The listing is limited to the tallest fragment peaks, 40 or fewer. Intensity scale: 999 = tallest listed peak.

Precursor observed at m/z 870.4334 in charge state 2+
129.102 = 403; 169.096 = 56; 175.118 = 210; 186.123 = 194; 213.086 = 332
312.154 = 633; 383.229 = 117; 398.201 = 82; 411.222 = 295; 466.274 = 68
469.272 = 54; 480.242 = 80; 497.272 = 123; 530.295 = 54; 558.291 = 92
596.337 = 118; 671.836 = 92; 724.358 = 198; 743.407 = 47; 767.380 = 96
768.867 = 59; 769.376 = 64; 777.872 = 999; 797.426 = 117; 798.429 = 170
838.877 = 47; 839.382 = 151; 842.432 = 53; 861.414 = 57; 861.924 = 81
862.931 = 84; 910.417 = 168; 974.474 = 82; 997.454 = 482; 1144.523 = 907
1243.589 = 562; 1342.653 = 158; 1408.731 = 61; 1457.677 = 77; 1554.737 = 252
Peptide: GKPDVVFSADEEYKR (prob. 99%)
PTMs: none; Chemical formula: C77H118N20O26; Calculated mass: 1738.8526 Da; Matched intensity: 82%; Bond coverage: 11 of 14; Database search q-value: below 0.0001; Source protein: acetyl-CoA C-acetyltransferase (100117970, A0A7M7Q6S2); Residues: 227-241; Observed mass: 1738.852 Da; Residues the ladder does not order: G1-K2, Y13-K14
What each peak is:
169.096,b2-NH3
175.118,y1
186.123,b2
213.086,PD internal
312.154,PDV internal
398.201,b4
411.222,PDVV internal
466.274,y3
469.272,a5
480.242,b5-NH3
497.272,b5
558.291,PDVVF internal
596.337,b6
671.836,y11++
724.358,y5
743.407,b7
768.867,y13-H2O++
777.872,y13++
839.382,y6
861.924,precursor-NH3++
910.417,y7
997.454,y8
1144.523,y9
1243.589,y10
1342.653,y11
1457.677,y12
1554.737,y13

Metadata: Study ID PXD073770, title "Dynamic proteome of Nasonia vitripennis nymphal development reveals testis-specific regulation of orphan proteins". The sample under study is from Nasonia vitripennis. For digestion, trypsin was used. Note that the instrument was Q Exactive HF.